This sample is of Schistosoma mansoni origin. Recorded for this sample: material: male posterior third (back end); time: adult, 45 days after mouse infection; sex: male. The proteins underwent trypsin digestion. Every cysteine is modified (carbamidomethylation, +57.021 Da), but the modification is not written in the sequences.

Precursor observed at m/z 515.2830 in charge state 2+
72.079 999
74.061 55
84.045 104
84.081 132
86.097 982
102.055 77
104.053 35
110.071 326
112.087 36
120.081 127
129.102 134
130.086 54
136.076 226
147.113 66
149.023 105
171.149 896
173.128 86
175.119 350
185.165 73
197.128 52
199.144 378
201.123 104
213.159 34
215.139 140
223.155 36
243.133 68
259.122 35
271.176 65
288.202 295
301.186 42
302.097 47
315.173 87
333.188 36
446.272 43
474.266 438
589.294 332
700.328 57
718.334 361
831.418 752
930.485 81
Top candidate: VVLEDGELR 99%
Modified residues: none | Chemical formula: C44H76N12O16 | Calculated monoisotopic mass: 1028.5502 Da | Mass error: +1.2 ppm | Intensity explained: 79% | Bonds covered: 7 of 8 | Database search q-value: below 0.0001 | Source protein: dihydropyrimidinase (G4VES1) | Location: 458-466 | Species: Schistosoma mansoni
Fragment matches: immonium V = 72.079, immonium E-18 = 84.045, immonium L/I = 86.097, immonium E = 102.055, immonium R-17 = 112.087, a2 = 171.149, y1 = 175.119, internal VL-28 = 185.165, b2 = 199.144, internal VL = 213.159, internal LE-28 = 215.139, internal LE = 243.133, y2-17 = 271.176, y2 = 288.202, internal EDG = 302.097, y4 = 474.266, y5 = 589.294, y6-18 = 700.328, y6 = 718.334, y7 = 831.418, y8 = 930.485